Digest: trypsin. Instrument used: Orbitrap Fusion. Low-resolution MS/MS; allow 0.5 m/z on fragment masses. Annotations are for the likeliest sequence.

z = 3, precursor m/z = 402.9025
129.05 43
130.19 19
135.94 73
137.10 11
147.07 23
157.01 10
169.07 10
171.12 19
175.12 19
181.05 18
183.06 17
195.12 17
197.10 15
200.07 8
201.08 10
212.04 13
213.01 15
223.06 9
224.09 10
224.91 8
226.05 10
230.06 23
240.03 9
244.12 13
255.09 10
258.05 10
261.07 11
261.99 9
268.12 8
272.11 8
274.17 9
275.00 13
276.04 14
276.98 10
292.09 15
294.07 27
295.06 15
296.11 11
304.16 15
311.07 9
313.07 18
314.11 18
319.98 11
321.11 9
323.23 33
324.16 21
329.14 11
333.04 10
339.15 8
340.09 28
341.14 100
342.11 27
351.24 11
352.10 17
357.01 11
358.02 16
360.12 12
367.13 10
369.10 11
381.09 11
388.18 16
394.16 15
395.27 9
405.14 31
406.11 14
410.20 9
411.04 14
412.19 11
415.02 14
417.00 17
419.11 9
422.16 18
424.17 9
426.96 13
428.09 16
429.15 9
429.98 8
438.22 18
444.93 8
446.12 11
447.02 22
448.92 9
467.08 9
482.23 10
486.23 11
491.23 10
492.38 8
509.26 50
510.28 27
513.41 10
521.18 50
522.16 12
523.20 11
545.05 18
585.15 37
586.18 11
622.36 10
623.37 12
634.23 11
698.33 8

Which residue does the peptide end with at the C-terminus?
It is lysine (K).

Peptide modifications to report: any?
Reportable modification: yes; oxidation on M9.

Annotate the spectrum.
- y1, 147.07
- y2, 294.07
- y3, 422.16
- y4, 585.15
- y5, 698.33
- b3, 341.14
- b4, 438.22
- b5, 509.26
- b5²⁺, 255.09
- b6, 622.36
- y1-H2O, 129.05
- y3-NH3, 405.14
- b2-H2O, 224.09
- b3-H2O, 323.23
- immonium Y, 135.94
- y4+i, 586.18

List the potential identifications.
KLVPALYQM(ox)K (very strong, 99%)

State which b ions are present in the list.
b3, b4, b5 and b6.